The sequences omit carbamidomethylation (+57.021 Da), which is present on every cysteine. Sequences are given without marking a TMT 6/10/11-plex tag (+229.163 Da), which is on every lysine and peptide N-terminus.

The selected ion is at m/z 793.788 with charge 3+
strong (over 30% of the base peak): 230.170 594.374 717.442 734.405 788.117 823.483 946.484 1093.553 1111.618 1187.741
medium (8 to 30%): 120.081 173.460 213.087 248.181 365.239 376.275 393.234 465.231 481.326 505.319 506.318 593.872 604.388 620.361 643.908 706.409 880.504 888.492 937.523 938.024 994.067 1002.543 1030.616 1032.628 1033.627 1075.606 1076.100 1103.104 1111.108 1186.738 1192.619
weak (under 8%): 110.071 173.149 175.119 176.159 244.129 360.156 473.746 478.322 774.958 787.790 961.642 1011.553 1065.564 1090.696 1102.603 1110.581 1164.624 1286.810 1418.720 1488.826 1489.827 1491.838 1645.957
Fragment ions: [(120.081, "F immonium"), (213.087, "internal PD"), (230.170, "whole tag"), (360.156, "internal PDF"), (365.239, "a1"), (376.275, "y1"), (393.234, "b1"), (478.322, "a2"), (481.326, "y4++"), (505.319, "y2"), (506.318, "b2"), (594.374, "y6++"), (604.388, "y3"), (620.361, "b3"), (643.908, "y7++"), (706.409, "a4"), (717.442, "y8++"), (734.405, "b4"), (774.958, "y9++"), (787.790, "prec-H2O+++"), (788.117, "prec-NH3+++"), (823.483, "y10++"), (880.504, "y11++"), (888.492, "b11++"), (937.523, "y12++"), (938.024, "b12++"), (946.484, "b6"), (961.642, "y4"), (994.067, "y13++"), (1002.543, "b13++"), (1065.564, "a7"), (1090.696, "y5"), (1093.553, "b7"), (1164.624, "a8"), (1187.741, "y6"), (1192.619, "b8"), (1286.810, "y7"), (1418.720, "b10"), (1645.957, "y10")]
Best match: YINNPDFVPEKVEK
Est. probability: 99%
Lower-ranked matches: -
Formula: C102[13C]12H178N21[15N]3O30
Calculated mass: 2378.3454 Da
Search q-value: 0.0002
From protein: Dynein axonemal heavy chain 6 (DNAH6, Q9C0G6)
Protein's organism: Homo sapiens

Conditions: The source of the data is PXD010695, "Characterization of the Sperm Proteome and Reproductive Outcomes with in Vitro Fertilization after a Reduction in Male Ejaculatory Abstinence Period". The sample under study is from Homo sapiens. Cleaved with trypsin. Acquisition: HCD on Orbitrap Fusion.